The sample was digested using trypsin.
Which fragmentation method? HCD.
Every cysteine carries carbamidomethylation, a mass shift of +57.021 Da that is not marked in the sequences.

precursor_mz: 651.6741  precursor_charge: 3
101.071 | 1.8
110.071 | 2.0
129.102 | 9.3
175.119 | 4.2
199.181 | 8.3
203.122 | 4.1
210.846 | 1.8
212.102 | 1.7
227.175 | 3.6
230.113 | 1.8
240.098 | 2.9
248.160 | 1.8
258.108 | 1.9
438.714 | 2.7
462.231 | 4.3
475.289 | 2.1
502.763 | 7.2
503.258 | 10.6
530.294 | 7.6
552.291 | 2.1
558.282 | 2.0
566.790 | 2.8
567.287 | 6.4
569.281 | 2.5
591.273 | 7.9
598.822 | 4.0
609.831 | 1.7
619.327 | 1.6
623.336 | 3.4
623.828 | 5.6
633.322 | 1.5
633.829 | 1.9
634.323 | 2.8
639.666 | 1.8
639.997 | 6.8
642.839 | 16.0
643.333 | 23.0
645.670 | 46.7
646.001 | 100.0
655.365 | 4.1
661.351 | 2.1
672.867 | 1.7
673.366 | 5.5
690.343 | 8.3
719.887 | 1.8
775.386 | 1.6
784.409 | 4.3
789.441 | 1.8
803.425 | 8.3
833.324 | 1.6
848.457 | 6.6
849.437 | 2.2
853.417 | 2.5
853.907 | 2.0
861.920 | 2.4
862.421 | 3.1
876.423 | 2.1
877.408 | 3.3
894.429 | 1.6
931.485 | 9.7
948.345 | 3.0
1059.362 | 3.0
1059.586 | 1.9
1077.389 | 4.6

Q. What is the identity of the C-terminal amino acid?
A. Arginine (R).

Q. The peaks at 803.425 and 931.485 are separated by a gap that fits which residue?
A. They sit 128.060 apart, and that matches glutamine (Q) (residue mass 128.059).

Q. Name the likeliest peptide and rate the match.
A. {"QEKEELHKQLVEASER": "99%"}

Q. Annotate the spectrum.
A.
ion	m/z
a1	101.071
imm(H)	110.071
y1	175.119
a2	230.113
b2-H2O	240.098
b2	258.108
b7-H2O(2+)	438.714
y4	462.231
b8-H2O(2+)	502.763
b8-NH3(2+)	503.258
y9(2+)	530.294
b9-H2O(2+)	566.790
b9-NH3(2+)	567.287
y5	591.273
y10(2+)	598.822
b10-H2O(2+)	623.336
b10-NH3(2+)	623.828
prec-H2O(3+)	645.670
prec-NH3(3+)	646.001
y11(2+)	655.365
b11-H2O(2+)	672.867
b11-NH3(2+)	673.366
y6	690.343
y12(2+)	719.887
y13(2+)	784.409
y7	803.425
y14(2+)	848.457
b7-H2O	876.423
b7-NH3	877.408
b7	894.429
y8	931.485
y9	1059.586

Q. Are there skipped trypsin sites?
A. Count: 2. Location: after K3 and K8.

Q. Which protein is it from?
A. Serine/threonine-protein kinase MRCK beta (CDC42BPB, Q9Y5S2), residues 540 to 555.

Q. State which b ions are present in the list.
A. b2 and b7.